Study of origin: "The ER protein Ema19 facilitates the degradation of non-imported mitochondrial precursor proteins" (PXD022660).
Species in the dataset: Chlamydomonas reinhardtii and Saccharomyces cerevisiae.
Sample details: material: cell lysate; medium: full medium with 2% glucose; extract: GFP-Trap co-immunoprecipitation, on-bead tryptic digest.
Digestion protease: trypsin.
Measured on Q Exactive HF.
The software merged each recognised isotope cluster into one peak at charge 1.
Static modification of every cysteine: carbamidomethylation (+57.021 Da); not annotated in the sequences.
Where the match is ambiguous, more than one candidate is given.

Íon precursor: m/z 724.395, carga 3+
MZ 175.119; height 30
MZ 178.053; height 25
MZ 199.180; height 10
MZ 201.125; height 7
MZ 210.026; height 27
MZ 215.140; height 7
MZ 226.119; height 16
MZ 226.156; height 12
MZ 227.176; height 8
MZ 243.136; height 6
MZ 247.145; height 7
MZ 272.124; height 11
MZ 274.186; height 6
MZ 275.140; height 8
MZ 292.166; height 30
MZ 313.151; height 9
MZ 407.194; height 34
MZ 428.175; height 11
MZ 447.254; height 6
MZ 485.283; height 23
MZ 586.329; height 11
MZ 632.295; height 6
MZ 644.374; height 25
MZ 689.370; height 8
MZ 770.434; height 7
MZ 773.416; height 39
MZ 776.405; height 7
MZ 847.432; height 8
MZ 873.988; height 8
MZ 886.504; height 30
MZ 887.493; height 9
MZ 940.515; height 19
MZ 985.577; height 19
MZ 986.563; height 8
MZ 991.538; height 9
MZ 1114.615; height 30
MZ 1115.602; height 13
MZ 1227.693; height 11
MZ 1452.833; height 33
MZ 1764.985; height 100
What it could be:
  YKDPQSPKIEVLEQELVR | very high
Modified residues: none
Molecular formula: C97H159N25O31
Calculated monoisotopic mass: 2170.1634 Da
Matched intensity: 72%
Protein match: Sphingolipid long chain base-responsive protein PIL1 (PIL1, P53252)
Location: 158-175
Taxon: Saccharomyces cerevisiae
Precursor neutral mass: 2170.163 Da
Peak assignments: 175.12 [y1] | 215.14 [int. IE-28] | 226.12 [int. PQ] | 226.16 [int. PK] | 243.14 [int. IE] | 274.19 [y2] | 275.14 [b2-17] | 292.17 [b2] | 313.15 [int. PQS] | 407.19 [b3] | 428.18 [int. DPQS] | 632.30 [b5] | 644.37 [y5] | 770.43 [y13^2] | 773.42 [y6] | 873.99 [y15-18^2] | 886.50 [y7] | 940.52 [y16^2] | 985.58 [y8] | 1114.62 [y9] | 1227.69 [y10] | 1452.83 [y12] | 1764.99 [y15]